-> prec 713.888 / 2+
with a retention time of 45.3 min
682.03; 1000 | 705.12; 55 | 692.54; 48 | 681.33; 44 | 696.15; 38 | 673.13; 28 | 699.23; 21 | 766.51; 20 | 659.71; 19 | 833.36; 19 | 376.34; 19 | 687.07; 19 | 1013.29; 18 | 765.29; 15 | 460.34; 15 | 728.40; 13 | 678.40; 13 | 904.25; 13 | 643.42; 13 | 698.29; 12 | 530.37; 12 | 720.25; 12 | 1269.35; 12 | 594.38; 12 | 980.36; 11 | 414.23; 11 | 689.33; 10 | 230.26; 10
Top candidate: [TMT6plex]-TEMEIAM[Oxidation]K[TMT6plex]
Conf.: 90%
Mods: a TMT 6/10/11-plex tag on the N-terminus, oxidation on M7 and a TMT 6/10/11-plex tag on K8
Chemical formula: C55[13C]8H109N11[15N]2O19S2
Calculated monoisotopic mass: 1425.7613 Da
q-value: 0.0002
Protein: RUN and FYVE domain-containing protein 1 (RUFY1, Q96T51)
Residues: 429-436
Neutral mass: 1425.761 Da
Annotated peaks:
705.12: p-18^2
692.54: a4
594.38: y3

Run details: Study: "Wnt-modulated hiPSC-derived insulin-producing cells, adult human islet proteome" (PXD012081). Taxon: Homo sapiens. Conditions of this sample: run type: fraction series; material: hiPSC-derived pancreatic endocrine cells and adult pancreatic islets (mixed in TMT pool); extract: basic pH reversed-phase peptide fraction. The sample was digested using trypsin. Tandem mass spectra were obtained on Orbitrap Fusion by means of CID fragmentation. Fragment tolerance: 0.5 m/z.